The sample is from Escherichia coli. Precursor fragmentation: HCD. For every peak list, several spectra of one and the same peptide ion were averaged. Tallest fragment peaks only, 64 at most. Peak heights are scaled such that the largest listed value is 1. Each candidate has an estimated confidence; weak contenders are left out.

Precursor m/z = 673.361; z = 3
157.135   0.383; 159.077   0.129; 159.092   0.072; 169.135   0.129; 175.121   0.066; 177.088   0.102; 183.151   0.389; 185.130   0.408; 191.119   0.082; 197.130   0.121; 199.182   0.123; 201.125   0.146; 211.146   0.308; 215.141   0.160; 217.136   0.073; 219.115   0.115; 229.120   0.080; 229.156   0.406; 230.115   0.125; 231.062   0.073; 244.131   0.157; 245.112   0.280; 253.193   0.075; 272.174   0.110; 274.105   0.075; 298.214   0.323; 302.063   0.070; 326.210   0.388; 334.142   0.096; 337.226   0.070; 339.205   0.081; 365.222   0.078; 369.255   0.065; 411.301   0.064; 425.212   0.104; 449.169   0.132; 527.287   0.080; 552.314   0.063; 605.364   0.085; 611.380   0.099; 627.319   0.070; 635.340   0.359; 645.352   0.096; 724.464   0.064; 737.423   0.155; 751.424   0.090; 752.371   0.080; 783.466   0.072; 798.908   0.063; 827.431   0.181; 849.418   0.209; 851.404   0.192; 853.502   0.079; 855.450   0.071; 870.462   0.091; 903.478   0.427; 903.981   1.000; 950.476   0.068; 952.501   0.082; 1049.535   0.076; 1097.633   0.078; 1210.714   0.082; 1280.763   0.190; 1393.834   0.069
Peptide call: ALILAELEKLDALFADDAS
P(correct): 99%
PTMs: none; Elemental formula: C91H148N20O31; Calculated mass: 2017.0619 Da; Matched intensity: 23%; From protein: Uncharacterized protein YqcC (yqcC, Q46919)
Fragment annotation:
  157.135 a(2)
  159.077 y(2)-18
  177.088 y(2)
  185.130 b(2)
  274.105 y(3)-18
  298.214 b(3)
  334.142 internal FAD
  411.301 b(4)
  449.169 internal FADD
  605.364 b(11)^2
  611.380 b(6)
  724.464 b(7)
  853.502 b(8)
  1280.763 b(12)
  1393.834 b(13)